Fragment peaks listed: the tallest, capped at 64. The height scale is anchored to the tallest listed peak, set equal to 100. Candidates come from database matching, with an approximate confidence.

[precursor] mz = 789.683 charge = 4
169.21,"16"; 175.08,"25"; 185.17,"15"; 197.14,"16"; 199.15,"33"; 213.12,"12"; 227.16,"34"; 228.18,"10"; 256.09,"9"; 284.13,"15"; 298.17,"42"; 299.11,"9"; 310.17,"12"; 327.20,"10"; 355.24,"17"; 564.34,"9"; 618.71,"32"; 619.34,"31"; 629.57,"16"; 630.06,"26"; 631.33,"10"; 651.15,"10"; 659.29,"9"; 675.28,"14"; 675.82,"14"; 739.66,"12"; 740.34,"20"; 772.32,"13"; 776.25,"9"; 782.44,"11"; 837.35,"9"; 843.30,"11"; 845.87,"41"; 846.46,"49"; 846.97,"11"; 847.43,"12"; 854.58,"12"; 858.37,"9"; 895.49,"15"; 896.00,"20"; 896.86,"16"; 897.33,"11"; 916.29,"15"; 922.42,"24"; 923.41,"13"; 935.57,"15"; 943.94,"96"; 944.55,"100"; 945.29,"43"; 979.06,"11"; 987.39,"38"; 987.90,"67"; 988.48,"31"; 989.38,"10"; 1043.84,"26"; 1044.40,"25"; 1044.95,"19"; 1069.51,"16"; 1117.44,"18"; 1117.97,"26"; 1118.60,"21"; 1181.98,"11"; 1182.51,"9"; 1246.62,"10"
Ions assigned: 175.08 (y1 +R), 618.71 (y11²⁺), 845.87 (y15²⁺), 943.94 (y17²⁺ +PV), 987.90 (y18²⁺ +S), 1044.40 (y19²⁺ +L), 1117.97 (y20²⁺ +F), 1181.98 (y21²⁺ +Q), 227.16 (b2 +II), 298.17 (b3 +A), 922.42 (b10), 1069.51 (b11 +F), 1182.51 (b12 +L), 199.15 (a2), 923.41 (b10 iso1)
Assignment: IIALGPTGAQFLSPVIVEIPHFASHGRGDR
Probability: 0.99
Mods: none
Calculated mass: 3154.7040 Da
Explained intensity: 36%
Cleavages seen: 10 of 29
Species: Homo sapiens
Order taken from the database: L4-A9, P14-V15, I16-I19, P20-D29

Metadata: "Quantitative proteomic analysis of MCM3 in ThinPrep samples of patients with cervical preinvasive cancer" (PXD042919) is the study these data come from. Sample organism: Homo sapiens. Pilot clinical proteomics study testing whether proteins measured in residual ThinPrep cervical cytology samples (notably MCM3 and EVPL) can discriminate women with no lesion (NILM), ASC-US and low-grade lesion or worse (≥LSIL). These runs are the label-free DDA shotgun analyses of individual patient ThinPrep samples, measured in monthly batches on two Orbitrap instruments; targeted PRM was used for quantification. Proteins were subjected to digestion with trypsin. MS2 resolution: low (0.5 m/z tolerance).